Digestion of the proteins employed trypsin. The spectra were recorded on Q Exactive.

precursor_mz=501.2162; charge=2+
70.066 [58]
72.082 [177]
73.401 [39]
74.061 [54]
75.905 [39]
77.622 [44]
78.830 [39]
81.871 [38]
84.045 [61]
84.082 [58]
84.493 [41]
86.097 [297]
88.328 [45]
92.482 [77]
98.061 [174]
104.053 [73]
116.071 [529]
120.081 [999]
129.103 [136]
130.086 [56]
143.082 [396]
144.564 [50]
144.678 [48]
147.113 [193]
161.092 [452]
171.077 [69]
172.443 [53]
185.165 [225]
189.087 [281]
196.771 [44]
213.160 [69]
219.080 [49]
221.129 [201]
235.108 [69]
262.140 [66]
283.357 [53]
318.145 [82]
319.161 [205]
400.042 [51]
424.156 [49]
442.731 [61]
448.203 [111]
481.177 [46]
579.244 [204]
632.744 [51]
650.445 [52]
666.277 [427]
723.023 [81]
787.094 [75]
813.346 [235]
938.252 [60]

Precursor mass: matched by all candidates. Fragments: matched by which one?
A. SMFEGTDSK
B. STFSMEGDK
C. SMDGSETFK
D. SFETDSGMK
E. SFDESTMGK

Best fit: B
The b and y ions that match come to 2 for A, 8 for B, 2 for C, 2 for D and 2 for E.

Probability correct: 0.99
Assignments: immonium F = 120.081; a2 = 161.092; y6 = 666.277; b2 = 189.087; y7 = 813.346; y3 = 319.161; y5 = 579.244; y1 = 147.113; y1-18 = 129.103; y4 = 448.203; b3-18 = 318.145; immonium M = 104.053; b2-18 = 171.077; internal FS = 235.108; y2 = 262.140; immonium E-18 = 84.045; immonium K-17 = 84.082; y1-17 = 130.086; immonium T = 74.061; internal SM = 219.080